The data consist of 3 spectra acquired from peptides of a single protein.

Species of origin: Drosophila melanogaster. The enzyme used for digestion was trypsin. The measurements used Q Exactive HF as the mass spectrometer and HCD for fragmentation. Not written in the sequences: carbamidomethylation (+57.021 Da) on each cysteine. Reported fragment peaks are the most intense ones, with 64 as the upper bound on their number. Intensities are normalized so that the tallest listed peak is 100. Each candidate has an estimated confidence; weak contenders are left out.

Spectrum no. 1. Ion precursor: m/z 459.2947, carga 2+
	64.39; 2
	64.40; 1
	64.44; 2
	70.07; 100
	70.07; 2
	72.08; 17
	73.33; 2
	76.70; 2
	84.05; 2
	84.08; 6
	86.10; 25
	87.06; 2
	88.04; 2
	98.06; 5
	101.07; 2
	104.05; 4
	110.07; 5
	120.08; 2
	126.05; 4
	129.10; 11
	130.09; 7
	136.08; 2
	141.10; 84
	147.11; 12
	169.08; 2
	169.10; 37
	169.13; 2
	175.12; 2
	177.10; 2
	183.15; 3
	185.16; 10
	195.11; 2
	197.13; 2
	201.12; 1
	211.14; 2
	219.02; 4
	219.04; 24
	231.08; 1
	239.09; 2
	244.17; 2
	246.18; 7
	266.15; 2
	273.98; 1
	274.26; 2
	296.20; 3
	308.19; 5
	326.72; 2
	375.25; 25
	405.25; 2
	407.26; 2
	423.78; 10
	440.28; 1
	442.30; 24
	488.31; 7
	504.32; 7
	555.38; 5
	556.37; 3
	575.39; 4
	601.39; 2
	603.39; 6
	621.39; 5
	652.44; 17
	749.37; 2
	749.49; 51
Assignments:
147.11,y1
246.18,y2
442.30,y4
555.38,y5
652.44,y6
326.72,y6++
749.49,y7
375.25,y7++
423.78,y8++
169.10,b2
266.15,b3
129.10,y1-H2O
130.09,y1-NH3
141.10,a2
169.13,int PV-CO
183.15,int PL-CO
195.11,int PP
197.13,int PV
211.14,int PL
296.20,int PVV
308.19,int PPL
405.25,int PPPL
407.26,int PLPV
504.32,int PPLPV
603.39,int PPLPVV
70.07,imm(P)
72.08,imm(V)
84.08,imm(K-NH3)
86.10,imm(L/I)
Match: APPPLPVVK
Match confidence: 99%

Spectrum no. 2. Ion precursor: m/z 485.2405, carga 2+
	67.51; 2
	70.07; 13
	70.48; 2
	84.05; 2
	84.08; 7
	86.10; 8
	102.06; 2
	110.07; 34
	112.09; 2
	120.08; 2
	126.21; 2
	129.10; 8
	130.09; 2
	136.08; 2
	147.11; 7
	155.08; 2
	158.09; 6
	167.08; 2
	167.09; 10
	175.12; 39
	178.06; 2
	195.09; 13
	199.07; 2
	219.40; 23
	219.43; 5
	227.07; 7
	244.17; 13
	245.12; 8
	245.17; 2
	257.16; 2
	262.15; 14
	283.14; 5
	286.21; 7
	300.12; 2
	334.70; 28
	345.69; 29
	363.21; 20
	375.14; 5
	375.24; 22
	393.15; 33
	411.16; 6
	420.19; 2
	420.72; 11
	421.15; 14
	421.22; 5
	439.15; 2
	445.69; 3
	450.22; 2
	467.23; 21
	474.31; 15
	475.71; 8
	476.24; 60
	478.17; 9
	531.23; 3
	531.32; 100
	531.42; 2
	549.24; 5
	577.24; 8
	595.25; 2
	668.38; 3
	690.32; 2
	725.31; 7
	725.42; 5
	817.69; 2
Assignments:
175.12,y1
262.15,y2
375.24,y3
474.31,y4
531.32,y5
668.38,y6
334.70,y6++
363.21,y7++
420.72,y8++
439.15,b4
595.25,b6
158.09,y1-NH3
245.12,y2-NH3
257.16,y5-H2O++
227.07,b2-H2O
421.15,b4-H2O
478.17,b5-H2O
577.24,b6-H2O
690.32,b7-H2O
102.06,a1
411.16,a4
476.24,parent-H2O++
167.09,int GH-CO
195.09,int GH
84.05,imm(E-H2O)
86.10,imm(L/I)
110.07,imm(H)
112.09,imm(R-NH3)
Match: EDGHGVISR
Match confidence: 99%

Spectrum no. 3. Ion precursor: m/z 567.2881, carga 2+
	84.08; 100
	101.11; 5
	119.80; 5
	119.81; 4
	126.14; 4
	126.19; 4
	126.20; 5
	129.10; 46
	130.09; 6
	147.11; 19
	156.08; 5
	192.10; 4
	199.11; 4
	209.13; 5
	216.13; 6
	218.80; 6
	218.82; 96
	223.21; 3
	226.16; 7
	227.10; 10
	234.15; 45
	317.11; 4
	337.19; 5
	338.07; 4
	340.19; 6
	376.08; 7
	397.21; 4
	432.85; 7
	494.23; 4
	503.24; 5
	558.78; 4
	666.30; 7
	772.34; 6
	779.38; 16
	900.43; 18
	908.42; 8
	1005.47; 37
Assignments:
147.11,y1
234.15,y2
666.30,y6
779.38,y7
908.42,y8
1005.47,y9
503.24,y9++
226.16,b2
900.43,b8
494.23,b9++
129.10,y1-H2O
130.09,y1-NH3
216.13,y2-H2O
209.13,b2-NH3
337.19,b3-H2O
101.11,a1
558.78,parent-NH3++
340.19,int PEI
84.08,imm(K-NH3)
Match: KPEISTEDSK
Match confidence: 99%

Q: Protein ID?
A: Heat shock protein 67B1 (Hsp67Ba, P05812).

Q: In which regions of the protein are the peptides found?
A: EDGHGVISR (160-168), APPPLPVVK (199-207), KPEISTEDSK (387-396).

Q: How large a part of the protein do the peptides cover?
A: They account for 28 of the protein's 445 residues (6%).